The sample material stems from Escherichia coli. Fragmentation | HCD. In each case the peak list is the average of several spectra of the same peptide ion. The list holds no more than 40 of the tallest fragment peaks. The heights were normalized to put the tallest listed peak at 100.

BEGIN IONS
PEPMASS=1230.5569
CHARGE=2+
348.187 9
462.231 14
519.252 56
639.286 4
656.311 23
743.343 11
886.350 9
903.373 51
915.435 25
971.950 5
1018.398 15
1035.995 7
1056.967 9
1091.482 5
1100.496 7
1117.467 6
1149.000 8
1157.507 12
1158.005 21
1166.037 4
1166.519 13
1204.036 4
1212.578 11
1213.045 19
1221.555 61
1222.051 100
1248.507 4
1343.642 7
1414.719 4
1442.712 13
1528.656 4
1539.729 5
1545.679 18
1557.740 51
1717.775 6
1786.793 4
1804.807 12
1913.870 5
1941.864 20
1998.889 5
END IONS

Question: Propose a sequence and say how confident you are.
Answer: EMEQAGLRPSLMVDC(+57.02)SHGNSNK
Confidence: confident, 99%

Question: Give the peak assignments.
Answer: 348.187 y3+; 462.231 y4+; 519.252 y5+; 656.311 y6+; 743.343 y7+; 903.373 y8+; 1018.398 y9+; 1117.467 y10+; 1248.507 y11+; 1545.679 y14+; 1035.995 y19++; 1166.037 y21++; 915.435 b8+; 1343.642 b12+; 1442.712 b13+; 1557.740 b14+; 1717.775 b15+; 1804.807 b16+; 1941.864 b17+; 1998.889 b18+; 1056.967 b19++; 1157.507 b21++; 639.286 y6-NH3+; 886.350 y8-NH3+; 1528.656 y14-NH3+; 1539.729 b14-H2O+; 1786.793 b16-H2O+; 1091.482 b20-H2O++; 1149.000 b21-NH3++; 1414.719 a13+; 1913.870 a17+; 1221.555 parent-H2O++; 1222.051 parent-NH3++; 1158.005 b21++ iso1

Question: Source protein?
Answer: Phospho-2-dehydro-3-deoxyheptonate aldolase, Tyr-sensitive (aroF, P00888), residues 253 to 274.